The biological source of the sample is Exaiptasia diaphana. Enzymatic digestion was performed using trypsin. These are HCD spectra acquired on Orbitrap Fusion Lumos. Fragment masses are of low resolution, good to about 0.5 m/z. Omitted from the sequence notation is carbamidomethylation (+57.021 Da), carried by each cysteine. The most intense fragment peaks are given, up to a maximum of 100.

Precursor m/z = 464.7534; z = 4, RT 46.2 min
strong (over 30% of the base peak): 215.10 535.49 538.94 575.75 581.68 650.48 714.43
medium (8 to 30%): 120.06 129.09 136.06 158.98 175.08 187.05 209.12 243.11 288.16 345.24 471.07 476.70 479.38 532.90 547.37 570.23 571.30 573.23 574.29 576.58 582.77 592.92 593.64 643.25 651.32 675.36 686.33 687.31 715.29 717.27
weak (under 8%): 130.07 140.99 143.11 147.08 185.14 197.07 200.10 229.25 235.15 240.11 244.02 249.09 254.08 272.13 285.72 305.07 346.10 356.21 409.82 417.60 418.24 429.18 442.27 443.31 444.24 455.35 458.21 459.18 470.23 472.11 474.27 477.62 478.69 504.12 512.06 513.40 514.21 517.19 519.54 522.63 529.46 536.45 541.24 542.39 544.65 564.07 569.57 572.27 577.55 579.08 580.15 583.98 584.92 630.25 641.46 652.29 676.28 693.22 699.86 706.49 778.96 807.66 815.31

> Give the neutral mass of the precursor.
The m/z less the proton mass (1.00728), all multiplied by 4, is 1854.984 Da.

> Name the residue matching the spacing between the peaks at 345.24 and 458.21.
Here the gap is 112.97, a match for leucine or isoleucine (L/I) with its residue mass of 113.08.

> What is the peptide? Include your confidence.
LEGEKDDINRDLLVAR, probability 0.99

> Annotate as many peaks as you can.
y14³⁺: 538.94
y11²⁺: 650.48
y12²⁺: 714.43
y9²⁺: 535.49
a2: 215.10
y15³⁺: 581.68
y6: 686.33
y10²⁺: 592.92
y12³⁺: 476.70
y3: 345.24
b2: 243.11
y6 isotope: 687.31
y1: 175.08
b11²⁺: 643.25
y4: 458.21
b4: 429.18